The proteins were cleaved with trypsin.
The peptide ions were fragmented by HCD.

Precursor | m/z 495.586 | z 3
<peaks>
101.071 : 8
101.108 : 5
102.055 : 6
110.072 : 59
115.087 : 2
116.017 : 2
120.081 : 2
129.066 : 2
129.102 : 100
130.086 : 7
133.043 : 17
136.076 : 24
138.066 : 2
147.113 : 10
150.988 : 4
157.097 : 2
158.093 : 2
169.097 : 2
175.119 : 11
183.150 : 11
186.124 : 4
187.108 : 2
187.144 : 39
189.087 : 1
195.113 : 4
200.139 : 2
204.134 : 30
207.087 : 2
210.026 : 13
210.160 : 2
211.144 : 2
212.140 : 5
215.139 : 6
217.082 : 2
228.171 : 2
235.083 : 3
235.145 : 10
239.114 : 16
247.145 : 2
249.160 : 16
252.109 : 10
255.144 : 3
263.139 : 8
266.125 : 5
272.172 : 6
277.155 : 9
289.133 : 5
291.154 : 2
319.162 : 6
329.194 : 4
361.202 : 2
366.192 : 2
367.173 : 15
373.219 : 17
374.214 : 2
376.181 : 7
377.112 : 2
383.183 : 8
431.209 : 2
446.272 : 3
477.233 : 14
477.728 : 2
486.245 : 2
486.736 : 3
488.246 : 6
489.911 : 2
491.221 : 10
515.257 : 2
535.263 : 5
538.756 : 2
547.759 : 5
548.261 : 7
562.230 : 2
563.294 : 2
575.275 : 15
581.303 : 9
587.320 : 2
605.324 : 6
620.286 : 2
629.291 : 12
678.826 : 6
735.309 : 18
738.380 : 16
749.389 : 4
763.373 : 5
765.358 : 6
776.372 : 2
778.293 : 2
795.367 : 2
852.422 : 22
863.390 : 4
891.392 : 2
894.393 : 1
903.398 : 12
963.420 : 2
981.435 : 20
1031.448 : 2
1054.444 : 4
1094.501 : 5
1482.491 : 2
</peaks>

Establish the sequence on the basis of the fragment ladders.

Precursor (3+) at m/z 495.586: neutral mass 1483.736 Da.

In the y series, reading runs from the C-terminus and begins at water plus a proton (19.018):
y1 147.113: +128.095 = K
y2 204.134: +57.021 = G
y3 319.162: +115.028 = possibly D
y4 376.181: +57.019 = G
y5 477.233: +101.052 = T
y6 605.324: +128.091 = K
y7 765.358: +160.034 = C(+57.02)
y8 894.393: +129.035 = E
y9 981.435: +87.042 = S
y10 1094.501: +113.066 = L/I
Gap from the last y ion to MH+: 390.24 = a gap, left open

Sequence with mass gaps: <390.24>LSEC(+57.02)KTG<115.028>GK. I and L are not distinguished.

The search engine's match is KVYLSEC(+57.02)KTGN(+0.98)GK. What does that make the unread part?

390.24 = KVY (calculated 390.227)
115.028 = N(+0.98) (calculated 115.027)
Whole peptide: calculated 1483.734 Da, measured 1483.736.

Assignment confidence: 99%
Assigned peaks: 129.102 y1-H2O, 204.134 y2, 136.076 imm(Y), 981.435 y9, 373.219 b3-H2O, 133.043 imm(C(cam)), 239.114 y5²⁺, 575.275 b10-NH3²⁺, 477.233 y5, 629.291 y11²⁺, 491.221 y9²⁺, 147.113 y1, 383.183 y7²⁺, 376.181 y4, 130.086 y1-NH3, 102.055 imm(E), 678.826 y12²⁺, 319.162 y3, 765.358 y7, 605.324 y6, 101.108 a1, 547.759 y10²⁺, 1094.501 y10, 186.124 y2-H2O, 863.390 b7-NH3, 211.144 b2-NH3, 228.171 b2, 620.286 y11-H2O²⁺, 489.911 parent-NH3³⁺, 187.108 y2-NH3, 963.420 y9-H2O, 377.112 int(SEC(+57.02)), 538.756 y10-H2O²⁺, 210.160 b2-H2O, 587.320 y6-H2O, 374.214 b3-NH3, 894.393 y8